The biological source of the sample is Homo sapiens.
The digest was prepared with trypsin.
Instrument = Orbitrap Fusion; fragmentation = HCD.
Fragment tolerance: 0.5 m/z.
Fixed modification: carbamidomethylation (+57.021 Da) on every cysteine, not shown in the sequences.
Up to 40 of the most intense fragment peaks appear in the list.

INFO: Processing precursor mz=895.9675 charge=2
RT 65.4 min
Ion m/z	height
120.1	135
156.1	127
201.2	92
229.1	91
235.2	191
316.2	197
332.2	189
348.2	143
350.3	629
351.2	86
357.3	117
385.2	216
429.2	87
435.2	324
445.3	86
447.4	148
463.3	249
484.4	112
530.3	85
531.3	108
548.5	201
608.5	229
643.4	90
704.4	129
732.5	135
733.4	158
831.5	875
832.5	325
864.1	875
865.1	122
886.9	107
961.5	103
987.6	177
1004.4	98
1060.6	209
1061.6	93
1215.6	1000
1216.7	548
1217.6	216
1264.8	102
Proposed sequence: FSDLLPMGVPHIVTQH
Probability correct: 99%
Mods: none
Chemical formula: C82H127N21O22S
Precursor error: +1.1 ppm
Explained intensity: 59%
Backbone bonds with an ion: 9 of 15
Protein match: Cytochrome P450 2B6 (CYP2B6, P20813)
Residues: 359-374
Species: Homo sapiens
Measured neutral mass: 1789.920 Da
Termini: one end was not made by the enzyme
Order not shown by the fragments: F1-S2, P6-M7, G8-V9, P10-I12, T14-Q15
Fragment assignments:
| m/z | ion |
|---|---|
| 156.1 | y(1) |
| 385.2 | y(3) |
| 484.4 | y(4) |
| 831.5 | y(7) |
| 987.6 | y(9) |
| 1215.6 | y(11) |
| 608.5 | y(11)++ |
| 235.2 | b(2) |
| 350.3 | b(3) |
| 463.3 | b(4) |
| 332.2 | b(3)-H2O |
| 445.3 | b(4)-H2O |
| 435.2 | a(4) |
| 886.9 | p-H2O++ |
| 351.2 | b(3) isotope |
| 832.5 | y(7) isotope |
| 1216.7 | y(11) isotope |